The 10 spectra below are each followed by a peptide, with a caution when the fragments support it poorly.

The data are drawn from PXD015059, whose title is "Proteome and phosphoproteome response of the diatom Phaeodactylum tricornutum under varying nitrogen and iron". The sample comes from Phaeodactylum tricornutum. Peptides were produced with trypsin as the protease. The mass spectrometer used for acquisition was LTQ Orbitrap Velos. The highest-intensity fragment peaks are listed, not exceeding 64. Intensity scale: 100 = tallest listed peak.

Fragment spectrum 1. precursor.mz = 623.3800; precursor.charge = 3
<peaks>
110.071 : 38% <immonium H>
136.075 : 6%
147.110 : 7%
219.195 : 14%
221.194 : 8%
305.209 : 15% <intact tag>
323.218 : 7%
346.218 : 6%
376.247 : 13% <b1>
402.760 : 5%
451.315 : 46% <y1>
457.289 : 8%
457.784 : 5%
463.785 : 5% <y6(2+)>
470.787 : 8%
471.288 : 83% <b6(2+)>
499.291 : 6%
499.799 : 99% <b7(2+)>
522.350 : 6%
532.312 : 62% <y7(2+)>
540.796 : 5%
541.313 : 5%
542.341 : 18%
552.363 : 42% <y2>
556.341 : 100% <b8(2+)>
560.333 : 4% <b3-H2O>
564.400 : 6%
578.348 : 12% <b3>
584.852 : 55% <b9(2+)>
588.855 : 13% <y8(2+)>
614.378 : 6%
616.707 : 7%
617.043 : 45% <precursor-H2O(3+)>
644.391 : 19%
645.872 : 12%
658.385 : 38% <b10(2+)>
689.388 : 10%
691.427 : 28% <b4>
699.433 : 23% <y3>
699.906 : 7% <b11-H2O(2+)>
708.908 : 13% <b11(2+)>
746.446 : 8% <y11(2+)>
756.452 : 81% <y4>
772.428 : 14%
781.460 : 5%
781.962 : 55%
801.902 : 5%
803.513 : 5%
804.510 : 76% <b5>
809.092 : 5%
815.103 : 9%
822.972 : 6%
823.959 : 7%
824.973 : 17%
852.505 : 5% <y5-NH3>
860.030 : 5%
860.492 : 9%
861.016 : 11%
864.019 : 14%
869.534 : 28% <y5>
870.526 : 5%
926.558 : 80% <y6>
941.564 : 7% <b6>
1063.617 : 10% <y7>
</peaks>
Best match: (itraq8)-ATTILHGLGFTK(itraq8) at M+1
Estimated confidence: 0.99
Source protein: AAA+ ATPase domain-containing protein (PTTT1_LOCUS1341, A0A8J9X017) | Protein positions: 233-244 | Neutral mass: 1867.118 Da (M+1 peak)

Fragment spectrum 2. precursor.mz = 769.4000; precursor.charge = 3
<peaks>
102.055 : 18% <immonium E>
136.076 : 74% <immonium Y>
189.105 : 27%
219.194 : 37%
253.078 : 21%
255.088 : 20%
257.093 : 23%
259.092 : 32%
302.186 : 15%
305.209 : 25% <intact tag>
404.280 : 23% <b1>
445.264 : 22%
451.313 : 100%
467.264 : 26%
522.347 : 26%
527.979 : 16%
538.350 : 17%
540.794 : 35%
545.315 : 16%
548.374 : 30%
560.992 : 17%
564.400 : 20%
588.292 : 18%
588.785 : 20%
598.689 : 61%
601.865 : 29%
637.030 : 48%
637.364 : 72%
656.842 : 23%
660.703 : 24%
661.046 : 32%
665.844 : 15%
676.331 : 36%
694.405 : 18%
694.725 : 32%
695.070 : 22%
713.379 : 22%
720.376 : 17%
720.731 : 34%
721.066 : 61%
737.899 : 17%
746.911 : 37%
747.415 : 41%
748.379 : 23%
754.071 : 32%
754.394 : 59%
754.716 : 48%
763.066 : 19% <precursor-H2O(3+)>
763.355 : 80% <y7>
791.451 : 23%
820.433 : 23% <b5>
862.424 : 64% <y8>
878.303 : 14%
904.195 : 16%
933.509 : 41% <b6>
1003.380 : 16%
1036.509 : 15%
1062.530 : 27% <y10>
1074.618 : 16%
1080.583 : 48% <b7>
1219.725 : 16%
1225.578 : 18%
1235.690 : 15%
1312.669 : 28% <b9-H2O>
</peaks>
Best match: (itraq8)-VGETELFYSLVSEDVASR at M+1
Estimated confidence: 0.90
Source protein: DNA-directed RNA polymerase III subunit RPC6 (PTTT1_LOCUS51710, A0A8J9T6X1) | Protein positions: 105-122 | Neutral mass: 2305.178 Da (M+1 peak)

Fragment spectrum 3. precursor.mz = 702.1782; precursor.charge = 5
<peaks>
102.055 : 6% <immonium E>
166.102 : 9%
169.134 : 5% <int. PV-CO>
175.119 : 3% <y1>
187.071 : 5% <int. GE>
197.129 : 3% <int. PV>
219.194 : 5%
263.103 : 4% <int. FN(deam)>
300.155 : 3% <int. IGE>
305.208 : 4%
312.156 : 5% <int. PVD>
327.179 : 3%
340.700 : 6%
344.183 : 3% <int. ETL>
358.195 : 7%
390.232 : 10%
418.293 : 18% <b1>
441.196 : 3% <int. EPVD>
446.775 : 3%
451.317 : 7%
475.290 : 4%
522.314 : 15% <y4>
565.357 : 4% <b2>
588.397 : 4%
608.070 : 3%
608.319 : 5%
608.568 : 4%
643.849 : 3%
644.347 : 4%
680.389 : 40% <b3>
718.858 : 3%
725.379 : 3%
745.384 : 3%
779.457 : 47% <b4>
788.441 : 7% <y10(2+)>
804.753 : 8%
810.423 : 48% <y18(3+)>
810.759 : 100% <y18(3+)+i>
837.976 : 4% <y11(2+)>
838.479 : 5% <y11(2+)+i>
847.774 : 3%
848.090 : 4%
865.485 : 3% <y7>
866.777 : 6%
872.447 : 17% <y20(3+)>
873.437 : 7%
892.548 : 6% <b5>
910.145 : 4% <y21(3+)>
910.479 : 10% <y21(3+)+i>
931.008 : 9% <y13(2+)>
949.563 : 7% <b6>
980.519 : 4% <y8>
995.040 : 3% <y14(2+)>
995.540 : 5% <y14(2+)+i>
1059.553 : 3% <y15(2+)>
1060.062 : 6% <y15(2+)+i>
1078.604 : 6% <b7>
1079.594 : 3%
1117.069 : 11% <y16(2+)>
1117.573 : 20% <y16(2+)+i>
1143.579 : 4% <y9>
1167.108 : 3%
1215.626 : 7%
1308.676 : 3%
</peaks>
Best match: (itraq8)-IFN(deam)VIGEPVDEQGEVK(itraq8)YDETLPIHR
Estimated confidence: 0.99
Source protein: ATP synthase subunit beta, chloroplastic (atpB, A0T0D2) | Protein positions: 94-118 | Neutral mass: 3505.855 Da

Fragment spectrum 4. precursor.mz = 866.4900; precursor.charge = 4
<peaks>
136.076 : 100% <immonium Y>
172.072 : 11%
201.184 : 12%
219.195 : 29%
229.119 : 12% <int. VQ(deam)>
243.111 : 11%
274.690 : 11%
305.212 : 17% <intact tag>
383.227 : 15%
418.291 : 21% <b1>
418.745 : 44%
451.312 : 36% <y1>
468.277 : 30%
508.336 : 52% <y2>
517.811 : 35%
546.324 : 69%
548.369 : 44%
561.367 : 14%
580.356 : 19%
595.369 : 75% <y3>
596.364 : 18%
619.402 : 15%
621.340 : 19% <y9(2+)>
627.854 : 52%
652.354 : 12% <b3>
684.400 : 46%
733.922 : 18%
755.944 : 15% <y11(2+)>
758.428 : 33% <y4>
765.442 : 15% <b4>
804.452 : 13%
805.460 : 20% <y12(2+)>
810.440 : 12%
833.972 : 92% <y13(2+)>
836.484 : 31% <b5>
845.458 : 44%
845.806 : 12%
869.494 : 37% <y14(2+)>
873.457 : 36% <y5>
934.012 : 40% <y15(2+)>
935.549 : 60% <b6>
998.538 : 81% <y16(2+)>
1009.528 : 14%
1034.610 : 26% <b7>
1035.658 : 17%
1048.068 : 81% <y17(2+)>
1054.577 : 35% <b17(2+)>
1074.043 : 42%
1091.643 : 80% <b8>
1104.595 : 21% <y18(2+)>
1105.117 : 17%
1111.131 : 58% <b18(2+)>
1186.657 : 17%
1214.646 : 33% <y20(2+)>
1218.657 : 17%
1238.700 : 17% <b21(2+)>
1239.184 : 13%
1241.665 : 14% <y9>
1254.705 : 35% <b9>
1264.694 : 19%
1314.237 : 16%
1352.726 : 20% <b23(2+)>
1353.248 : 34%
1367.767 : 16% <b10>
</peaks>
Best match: (itraq8)-ISM(ox)LAVVGYLVQ(deam)EAGVRLPGTIDYSGK(itraq8) at M+1
Estimated confidence: 0.90
Neutral mass: 3461.931 Da (M+1 peak)

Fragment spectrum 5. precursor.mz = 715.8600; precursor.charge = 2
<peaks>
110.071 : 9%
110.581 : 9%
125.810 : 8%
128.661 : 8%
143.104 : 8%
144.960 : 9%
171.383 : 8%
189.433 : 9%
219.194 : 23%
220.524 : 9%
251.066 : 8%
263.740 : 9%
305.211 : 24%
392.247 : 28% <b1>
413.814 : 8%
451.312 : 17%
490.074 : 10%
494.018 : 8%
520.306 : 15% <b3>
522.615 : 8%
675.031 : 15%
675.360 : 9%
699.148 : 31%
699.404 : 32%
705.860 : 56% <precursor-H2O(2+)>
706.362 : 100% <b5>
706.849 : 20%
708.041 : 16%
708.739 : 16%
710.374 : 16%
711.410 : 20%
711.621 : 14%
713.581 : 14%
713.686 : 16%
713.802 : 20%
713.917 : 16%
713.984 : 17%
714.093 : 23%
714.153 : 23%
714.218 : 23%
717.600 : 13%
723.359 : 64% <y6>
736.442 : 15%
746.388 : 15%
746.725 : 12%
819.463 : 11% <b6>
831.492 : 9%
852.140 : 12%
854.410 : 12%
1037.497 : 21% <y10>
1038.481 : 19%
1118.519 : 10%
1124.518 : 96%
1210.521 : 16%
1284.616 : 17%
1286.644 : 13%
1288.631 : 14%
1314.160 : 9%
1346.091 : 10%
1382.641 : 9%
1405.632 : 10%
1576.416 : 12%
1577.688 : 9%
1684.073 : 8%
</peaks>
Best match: (itraq8)-SGAADLAC(cam)FGR at M+2
Estimated confidence: 0.30
Neutral mass: 1429.705 Da (M+2 peak)

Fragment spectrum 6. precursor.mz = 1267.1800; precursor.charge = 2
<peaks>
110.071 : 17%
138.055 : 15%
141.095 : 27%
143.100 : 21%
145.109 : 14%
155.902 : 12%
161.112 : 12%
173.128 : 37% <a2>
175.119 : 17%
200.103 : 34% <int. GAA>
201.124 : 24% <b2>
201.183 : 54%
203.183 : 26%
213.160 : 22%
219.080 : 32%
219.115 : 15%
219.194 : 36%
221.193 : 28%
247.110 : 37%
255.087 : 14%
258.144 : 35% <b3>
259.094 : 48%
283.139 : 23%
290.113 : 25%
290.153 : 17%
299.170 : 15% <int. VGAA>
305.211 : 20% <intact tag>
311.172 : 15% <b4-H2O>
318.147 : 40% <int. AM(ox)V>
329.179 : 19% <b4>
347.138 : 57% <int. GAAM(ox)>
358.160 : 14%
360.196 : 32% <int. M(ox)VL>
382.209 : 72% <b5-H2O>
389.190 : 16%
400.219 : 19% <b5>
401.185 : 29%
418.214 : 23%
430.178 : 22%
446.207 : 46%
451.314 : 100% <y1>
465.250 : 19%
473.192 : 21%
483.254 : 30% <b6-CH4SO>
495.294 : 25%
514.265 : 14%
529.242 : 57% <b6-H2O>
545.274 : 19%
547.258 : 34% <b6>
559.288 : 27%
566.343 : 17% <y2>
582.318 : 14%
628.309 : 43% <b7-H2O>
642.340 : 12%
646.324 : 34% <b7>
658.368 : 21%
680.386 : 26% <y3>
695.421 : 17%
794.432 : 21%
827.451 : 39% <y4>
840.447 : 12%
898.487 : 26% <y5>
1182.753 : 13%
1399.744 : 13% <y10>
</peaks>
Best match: TVGAAM(ox)VLVLYSEITAAFNDK(itraq8)
Estimated confidence: 0.99
Source protein: ADP/ATP translocase (PTTT1_LOCUS19544, A0A8J9X2W8) | Protein positions: 283-303 | Neutral mass: 2532.345 Da

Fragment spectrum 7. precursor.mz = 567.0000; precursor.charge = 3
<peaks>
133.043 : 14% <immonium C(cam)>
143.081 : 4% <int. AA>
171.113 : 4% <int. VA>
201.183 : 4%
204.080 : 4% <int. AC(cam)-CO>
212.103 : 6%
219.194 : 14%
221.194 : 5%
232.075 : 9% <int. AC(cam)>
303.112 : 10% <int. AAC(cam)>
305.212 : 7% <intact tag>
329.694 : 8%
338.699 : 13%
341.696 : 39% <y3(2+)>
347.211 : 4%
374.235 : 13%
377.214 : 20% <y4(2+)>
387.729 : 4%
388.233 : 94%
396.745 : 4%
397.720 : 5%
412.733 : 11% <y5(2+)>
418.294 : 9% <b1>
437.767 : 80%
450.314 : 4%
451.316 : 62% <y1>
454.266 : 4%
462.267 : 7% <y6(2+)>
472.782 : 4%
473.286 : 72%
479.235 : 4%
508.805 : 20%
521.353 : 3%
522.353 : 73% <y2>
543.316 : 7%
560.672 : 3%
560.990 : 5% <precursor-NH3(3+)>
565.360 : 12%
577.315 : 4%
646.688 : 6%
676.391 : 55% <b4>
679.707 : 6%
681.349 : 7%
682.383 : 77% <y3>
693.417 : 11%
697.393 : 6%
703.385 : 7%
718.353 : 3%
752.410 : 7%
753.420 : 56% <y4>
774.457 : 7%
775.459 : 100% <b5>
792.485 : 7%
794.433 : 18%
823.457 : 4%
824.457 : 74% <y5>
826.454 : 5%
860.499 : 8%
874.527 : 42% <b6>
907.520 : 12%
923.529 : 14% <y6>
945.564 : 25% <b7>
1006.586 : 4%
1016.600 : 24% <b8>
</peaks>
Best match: (itraq8)-LGSNVVAAC(cam)AK(itraq8) at M+1
Estimated confidence: 0.99
Source protein: Saccharopine dehydrogenase NADP binding domain-containing protein (PHATRDRAFT_41409, B7GE54) | Protein positions: 1140-1150 | Neutral mass: 1697.978 Da (M+1 peak)

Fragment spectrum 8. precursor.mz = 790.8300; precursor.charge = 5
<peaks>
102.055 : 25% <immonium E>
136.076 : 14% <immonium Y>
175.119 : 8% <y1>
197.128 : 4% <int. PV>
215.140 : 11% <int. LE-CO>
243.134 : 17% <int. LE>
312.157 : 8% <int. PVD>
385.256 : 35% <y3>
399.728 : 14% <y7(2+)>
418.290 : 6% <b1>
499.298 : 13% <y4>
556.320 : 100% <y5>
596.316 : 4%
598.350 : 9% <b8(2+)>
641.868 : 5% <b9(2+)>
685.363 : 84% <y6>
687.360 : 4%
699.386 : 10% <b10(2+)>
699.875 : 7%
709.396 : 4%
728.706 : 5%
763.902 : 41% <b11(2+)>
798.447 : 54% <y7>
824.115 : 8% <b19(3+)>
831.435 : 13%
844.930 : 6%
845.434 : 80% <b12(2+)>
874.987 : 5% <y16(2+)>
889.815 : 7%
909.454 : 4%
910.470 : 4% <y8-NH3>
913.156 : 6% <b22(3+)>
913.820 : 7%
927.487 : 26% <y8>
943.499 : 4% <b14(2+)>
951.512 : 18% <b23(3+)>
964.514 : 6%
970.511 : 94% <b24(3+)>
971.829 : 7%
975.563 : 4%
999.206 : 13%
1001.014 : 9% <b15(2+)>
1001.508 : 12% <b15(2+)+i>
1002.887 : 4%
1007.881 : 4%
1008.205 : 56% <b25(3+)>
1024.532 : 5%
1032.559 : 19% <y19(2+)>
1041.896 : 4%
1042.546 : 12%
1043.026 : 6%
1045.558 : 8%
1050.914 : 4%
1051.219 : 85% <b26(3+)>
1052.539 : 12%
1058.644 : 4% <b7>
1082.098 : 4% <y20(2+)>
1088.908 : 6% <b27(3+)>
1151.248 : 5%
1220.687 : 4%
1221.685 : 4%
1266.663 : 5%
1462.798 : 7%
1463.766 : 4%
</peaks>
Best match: (itraq8)-IIVVEAEHSDEYPVDTVIRPVADGLELEGNPIR at M+1
Estimated confidence: 0.99
Source protein: GrpE protein homolog (PTTT1_LOCUS30162, A0A8J9S7T3) | Protein positions: 73-105 | Neutral mass: 3949.114 Da (M+1 peak)

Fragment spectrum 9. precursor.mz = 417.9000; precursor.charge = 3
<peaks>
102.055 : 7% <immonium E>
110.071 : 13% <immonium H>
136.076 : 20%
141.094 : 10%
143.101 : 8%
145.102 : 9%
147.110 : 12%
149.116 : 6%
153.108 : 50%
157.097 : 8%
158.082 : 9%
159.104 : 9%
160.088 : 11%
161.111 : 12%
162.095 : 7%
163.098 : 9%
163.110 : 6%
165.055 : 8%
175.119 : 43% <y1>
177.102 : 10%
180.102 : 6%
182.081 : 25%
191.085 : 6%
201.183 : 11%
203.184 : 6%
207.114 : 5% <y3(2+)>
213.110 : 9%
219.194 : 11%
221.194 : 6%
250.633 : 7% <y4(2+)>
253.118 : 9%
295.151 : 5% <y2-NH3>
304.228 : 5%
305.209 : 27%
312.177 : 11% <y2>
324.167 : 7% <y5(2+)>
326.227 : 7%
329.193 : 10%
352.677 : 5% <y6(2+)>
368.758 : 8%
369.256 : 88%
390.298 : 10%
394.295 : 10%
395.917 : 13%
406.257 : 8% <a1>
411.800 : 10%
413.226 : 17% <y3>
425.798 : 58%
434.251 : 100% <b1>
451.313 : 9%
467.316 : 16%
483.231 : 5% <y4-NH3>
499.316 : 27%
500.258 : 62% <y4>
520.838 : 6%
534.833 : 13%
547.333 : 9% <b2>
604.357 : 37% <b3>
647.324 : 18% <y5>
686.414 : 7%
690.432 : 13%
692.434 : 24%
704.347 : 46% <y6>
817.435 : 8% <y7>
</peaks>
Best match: (itraq8)-ELGFSTHR at M+1
Estimated confidence: 0.99
Source protein: RNA cytidine acetyltransferase (PTTT1_LOCUS9062, A0A8J9X1H4) | Protein positions: 62-69 | Neutral mass: 1250.678 Da (M+1 peak)

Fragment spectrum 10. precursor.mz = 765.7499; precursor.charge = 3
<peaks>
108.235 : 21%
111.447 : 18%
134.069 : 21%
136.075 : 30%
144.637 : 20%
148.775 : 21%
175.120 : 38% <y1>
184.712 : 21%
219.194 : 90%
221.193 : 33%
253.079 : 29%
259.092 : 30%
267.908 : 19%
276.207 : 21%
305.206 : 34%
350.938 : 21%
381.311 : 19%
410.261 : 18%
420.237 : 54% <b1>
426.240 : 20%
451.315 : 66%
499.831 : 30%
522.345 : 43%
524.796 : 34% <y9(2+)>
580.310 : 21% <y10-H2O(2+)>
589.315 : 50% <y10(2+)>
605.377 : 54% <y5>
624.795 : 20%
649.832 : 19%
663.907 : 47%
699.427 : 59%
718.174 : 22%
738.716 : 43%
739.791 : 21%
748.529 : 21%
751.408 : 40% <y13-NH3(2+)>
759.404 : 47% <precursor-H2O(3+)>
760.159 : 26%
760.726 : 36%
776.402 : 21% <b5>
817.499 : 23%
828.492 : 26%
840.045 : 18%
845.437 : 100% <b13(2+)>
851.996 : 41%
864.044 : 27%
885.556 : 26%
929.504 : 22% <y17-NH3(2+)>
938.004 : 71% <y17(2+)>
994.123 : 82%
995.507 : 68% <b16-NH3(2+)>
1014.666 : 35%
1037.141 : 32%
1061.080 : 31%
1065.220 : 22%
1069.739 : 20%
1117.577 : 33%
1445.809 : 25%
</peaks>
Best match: (itraq8)-DGDALILDETRADVAFLR at M+1
Estimated confidence: 0.70
Neutral mass: 2294.228 Da (M+1 peak)